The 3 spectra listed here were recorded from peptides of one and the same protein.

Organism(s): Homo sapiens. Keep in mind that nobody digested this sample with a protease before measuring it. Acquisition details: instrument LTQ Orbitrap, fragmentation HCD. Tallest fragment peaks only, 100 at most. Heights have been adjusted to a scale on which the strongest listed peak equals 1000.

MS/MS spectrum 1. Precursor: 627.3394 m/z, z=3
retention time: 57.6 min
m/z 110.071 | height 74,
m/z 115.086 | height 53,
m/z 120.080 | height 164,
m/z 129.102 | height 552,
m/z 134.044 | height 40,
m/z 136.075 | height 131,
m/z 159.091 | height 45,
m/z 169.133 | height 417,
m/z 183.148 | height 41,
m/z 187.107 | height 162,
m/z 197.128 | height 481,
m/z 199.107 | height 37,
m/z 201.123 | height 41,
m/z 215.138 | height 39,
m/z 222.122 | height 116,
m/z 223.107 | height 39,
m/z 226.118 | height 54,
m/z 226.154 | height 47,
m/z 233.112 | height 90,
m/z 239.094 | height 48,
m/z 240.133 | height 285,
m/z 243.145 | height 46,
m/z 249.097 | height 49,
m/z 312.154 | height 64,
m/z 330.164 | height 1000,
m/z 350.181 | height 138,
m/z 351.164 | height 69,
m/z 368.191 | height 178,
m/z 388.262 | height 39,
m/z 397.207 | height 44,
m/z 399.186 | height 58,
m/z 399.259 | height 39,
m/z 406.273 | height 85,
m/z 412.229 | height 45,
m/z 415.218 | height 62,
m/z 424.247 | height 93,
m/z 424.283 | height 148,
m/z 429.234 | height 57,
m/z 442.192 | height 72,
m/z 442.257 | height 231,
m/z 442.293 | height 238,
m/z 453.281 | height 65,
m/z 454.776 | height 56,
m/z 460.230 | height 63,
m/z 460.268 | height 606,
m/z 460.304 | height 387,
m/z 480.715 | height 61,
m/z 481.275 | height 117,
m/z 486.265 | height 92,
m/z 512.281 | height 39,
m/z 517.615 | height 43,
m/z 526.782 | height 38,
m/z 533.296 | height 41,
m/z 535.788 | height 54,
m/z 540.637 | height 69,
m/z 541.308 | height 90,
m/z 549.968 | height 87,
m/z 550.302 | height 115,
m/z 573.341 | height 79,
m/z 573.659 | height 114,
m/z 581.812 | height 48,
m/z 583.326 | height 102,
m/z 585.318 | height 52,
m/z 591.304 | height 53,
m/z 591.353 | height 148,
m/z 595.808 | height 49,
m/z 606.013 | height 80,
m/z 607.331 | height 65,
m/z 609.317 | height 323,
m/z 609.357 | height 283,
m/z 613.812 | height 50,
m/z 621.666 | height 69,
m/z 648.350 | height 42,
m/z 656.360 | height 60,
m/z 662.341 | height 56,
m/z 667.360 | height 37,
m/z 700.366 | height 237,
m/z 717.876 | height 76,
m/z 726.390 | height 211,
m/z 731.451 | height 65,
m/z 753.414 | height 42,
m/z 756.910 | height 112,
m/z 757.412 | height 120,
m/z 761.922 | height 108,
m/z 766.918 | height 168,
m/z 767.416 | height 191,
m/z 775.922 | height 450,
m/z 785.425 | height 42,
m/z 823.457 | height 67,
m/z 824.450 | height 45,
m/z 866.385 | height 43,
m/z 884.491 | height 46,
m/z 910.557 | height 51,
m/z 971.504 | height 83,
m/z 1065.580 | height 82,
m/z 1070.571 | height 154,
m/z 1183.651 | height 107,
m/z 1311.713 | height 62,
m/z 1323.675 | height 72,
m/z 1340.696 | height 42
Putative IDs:
  (-17.03)-QKQIWRIEGSNKVPVD, confident, 99%
Marked peaks:
m/z 330.164: y3
m/z 197.128: internal VP
m/z 775.922: b13^2+
m/z 169.133: internal VP-28
m/z 240.133: b2
m/z 700.366: y12^2+
m/z 726.390: b12^2+
m/z 767.416: b13-17^2+
m/z 368.191: b3
m/z 766.918: b13-18^2+
m/z 350.181: b3-18
m/z 757.412: y13^2+ M+1
m/z 481.275: b4
m/z 222.122: b2-18
m/z 756.910: y13^2+
m/z 233.112: y2
m/z 1065.580: b8
m/z 717.876: b12-17^2+
m/z 1323.675: b11
m/z 351.164: b3-17
m/z 621.666: precursor-17^3+
m/z 823.457: b6
m/z 607.331: y11^2+
m/z 453.281: a4
m/z 312.154: y3-18
m/z 429.234: y4
m/z 662.341: b11^2+
m/z 243.145: internal NK
m/z 159.091: Imm-W
m/z 824.450: b14^2+
m/z 412.229: b6^2+
m/z 533.296: b8^2+
m/z 134.044: y1
m/z 223.107: b2-17
m/z 667.360: b5

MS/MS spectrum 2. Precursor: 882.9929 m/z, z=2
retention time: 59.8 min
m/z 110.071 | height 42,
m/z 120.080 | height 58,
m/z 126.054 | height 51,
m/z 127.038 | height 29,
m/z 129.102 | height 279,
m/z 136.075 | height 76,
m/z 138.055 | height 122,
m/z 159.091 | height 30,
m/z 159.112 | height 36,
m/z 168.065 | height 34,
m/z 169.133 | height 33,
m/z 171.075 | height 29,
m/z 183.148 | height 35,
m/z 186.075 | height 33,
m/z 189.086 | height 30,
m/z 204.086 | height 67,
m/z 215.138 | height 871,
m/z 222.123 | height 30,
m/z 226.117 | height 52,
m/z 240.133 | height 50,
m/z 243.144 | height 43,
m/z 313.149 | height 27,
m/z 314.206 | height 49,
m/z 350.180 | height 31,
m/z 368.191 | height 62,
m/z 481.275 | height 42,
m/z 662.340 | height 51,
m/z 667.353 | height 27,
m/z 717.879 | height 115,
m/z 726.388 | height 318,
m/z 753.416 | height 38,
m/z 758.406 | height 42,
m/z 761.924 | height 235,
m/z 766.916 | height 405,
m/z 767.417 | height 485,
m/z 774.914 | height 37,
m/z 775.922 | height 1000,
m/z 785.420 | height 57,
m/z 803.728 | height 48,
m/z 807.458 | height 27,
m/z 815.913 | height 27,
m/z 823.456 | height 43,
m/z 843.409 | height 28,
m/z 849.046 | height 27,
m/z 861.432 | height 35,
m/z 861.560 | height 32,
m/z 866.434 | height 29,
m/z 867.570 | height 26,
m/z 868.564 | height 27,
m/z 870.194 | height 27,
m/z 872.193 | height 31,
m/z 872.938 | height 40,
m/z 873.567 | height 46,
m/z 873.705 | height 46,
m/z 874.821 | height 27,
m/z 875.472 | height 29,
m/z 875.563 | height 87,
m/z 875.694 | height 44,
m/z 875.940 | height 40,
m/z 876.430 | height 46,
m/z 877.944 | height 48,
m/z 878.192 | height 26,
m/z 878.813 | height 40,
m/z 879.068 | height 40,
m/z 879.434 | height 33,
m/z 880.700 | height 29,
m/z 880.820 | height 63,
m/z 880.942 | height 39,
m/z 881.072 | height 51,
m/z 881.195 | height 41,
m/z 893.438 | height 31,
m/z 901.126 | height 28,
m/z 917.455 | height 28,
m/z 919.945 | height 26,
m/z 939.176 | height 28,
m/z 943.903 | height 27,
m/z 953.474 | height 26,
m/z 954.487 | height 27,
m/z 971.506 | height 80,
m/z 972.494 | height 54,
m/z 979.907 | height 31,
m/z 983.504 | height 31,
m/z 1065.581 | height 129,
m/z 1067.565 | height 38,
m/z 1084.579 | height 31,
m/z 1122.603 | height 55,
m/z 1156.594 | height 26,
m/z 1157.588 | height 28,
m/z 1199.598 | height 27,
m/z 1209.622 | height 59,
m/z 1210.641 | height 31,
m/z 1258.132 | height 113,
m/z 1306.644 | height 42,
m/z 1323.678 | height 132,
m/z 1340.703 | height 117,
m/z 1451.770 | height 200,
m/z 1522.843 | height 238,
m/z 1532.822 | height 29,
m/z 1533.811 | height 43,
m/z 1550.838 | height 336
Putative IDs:
  (-17.03)-QKQIWRIEGSNKVPV, confident, 99%
Marked peaks:
m/z 775.922: b13^2+
m/z 215.138: y2
m/z 767.417: b13-18^2+ M+1
m/z 766.916: b13-18^2+
m/z 1550.838: b13
m/z 726.388: b12^2+
m/z 1522.843: a13
m/z 1451.770: b12
m/z 1323.678: b11
m/z 1065.581: b8
m/z 717.879: b12-17^2+
m/z 368.191: b3
m/z 1209.622: b10
m/z 1122.603: b9
m/z 662.340: b11^2+
m/z 240.133: b2
m/z 314.206: y3
m/z 243.144: internal NK
m/z 823.456: b6
m/z 1533.811: b13-17
m/z 1306.644: b11-17
m/z 481.275: b4
m/z 350.180: b3-18
m/z 222.123: b2-18
m/z 159.091: Imm-W
m/z 1532.822: b13-18
m/z 667.353: b5

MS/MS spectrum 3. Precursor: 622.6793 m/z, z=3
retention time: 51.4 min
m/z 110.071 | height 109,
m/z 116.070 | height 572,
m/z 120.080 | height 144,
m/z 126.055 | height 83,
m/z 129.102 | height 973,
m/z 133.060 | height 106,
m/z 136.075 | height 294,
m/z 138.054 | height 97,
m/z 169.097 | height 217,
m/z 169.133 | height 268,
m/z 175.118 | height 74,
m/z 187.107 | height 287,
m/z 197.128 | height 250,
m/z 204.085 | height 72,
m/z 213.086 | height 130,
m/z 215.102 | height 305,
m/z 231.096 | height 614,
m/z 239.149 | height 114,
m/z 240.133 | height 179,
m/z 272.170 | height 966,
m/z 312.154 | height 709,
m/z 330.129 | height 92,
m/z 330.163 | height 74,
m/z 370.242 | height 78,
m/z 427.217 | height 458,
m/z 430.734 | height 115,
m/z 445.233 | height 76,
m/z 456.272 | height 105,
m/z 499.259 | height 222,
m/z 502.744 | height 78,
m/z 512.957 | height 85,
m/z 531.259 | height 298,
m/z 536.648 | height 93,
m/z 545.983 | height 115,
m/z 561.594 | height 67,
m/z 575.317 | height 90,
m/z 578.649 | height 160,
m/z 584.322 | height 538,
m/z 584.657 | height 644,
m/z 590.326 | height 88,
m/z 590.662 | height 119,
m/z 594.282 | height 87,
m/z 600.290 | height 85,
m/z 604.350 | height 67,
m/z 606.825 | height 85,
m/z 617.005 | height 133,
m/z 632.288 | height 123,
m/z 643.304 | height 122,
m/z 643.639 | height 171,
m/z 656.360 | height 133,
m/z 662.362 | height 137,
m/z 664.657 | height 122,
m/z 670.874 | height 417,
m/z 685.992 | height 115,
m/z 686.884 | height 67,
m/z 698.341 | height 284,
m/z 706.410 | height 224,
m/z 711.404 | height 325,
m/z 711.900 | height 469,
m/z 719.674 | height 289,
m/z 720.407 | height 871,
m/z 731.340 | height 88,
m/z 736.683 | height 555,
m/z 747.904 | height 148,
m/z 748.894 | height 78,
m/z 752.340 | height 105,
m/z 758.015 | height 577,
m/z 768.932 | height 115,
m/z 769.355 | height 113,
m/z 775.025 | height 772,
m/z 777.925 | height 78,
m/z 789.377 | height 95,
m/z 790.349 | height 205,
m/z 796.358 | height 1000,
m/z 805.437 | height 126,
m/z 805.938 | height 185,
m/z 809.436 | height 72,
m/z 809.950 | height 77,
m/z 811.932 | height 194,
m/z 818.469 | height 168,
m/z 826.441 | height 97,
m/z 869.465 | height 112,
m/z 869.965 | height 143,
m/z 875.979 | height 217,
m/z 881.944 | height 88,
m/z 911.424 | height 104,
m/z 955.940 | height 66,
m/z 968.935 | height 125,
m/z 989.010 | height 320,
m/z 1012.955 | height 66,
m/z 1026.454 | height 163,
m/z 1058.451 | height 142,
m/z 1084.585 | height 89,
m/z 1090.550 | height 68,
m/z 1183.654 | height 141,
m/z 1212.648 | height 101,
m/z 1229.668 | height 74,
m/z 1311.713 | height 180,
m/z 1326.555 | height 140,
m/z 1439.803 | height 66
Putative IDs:
  KQIWRIEGSNKVPVDP, confident, 99%
Marked peaks:
m/z 720.407: b12^2+
m/z 312.154: y3-18
m/z 231.096: y2
m/z 116.070: y1
m/z 711.900: b12-17^2+
m/z 427.217: y4
m/z 670.874: b11^2+
m/z 711.404: b12-18^2+
m/z 875.979: b15^2+
m/z 805.938: y14^2+ M+1
m/z 240.133: b2-17
m/z 818.469: b14^2+
m/z 120.080: b2-18^2+
m/z 869.965: y15^2+ M+1
m/z 662.362: b11-17^2+
m/z 617.005: precursor-17^3+
m/z 213.086: y2-18
m/z 805.437: y14^2+
m/z 768.932: b13^2+
m/z 239.149: b2-18
m/z 869.465: y15^2+
m/z 456.272: internal IWR
m/z 1212.648: b10
m/z 606.825: b10^2+
m/z 370.242: b3
m/z 748.894: y13^2+
m/z 809.950: b14-17^2+
m/z 330.163: y3
m/z 1439.803: b12

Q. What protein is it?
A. Gelsolin (GSN, P06396).

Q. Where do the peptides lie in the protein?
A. QKQIWRIEGSNKVPV (446-460), QKQIWRIEGSNKVPVD (446-461), KQIWRIEGSNKVPVDP (447-462).

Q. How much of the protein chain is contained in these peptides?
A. The peptides include 17 of the 782 residues of the protein (2%).